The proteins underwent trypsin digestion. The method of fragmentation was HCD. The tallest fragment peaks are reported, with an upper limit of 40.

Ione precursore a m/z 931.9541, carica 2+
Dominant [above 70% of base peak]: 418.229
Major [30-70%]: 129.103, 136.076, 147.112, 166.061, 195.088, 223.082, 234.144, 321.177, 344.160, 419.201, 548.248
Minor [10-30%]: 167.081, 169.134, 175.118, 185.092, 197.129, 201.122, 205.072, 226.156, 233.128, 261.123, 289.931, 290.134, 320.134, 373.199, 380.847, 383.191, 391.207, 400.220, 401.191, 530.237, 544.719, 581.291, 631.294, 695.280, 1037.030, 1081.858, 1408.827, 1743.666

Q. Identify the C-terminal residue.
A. It is lysine (K).

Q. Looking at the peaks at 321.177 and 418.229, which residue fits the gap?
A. The gap amounts to 97.052; the matching residue is proline (P) at residue mass 97.053.

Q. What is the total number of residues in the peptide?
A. A total of 16 residues.

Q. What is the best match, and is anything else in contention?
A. (fo)-HGPVEM(ox)PYTLLYPSSK [highly likely]

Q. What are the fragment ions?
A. y1-18 at 129.103, imm(Y) at 136.076, y1 at 147.112, b1 at 166.061, int(PS-18) at 167.081, int(PV-28) at 169.134, int(PS) at 185.092, a2 at 195.088, int(PV) at 197.129, b2-18 at 205.072, b2 at 223.082, int(PY-28) at 233.128, y2 at 234.144, int(PY) at 261.123, b3 at 320.134, y3 at 321.177, int(GPVE) at 383.191, a4 at 391.207, y4-18 at 400.220, b4-18 at 401.191, y4 at 418.229, b4 at 419.201, b5-18 at 530.237, b5 at 548.248, y5 at 581.291, b6 at 695.280

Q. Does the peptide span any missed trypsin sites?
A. Count: 0.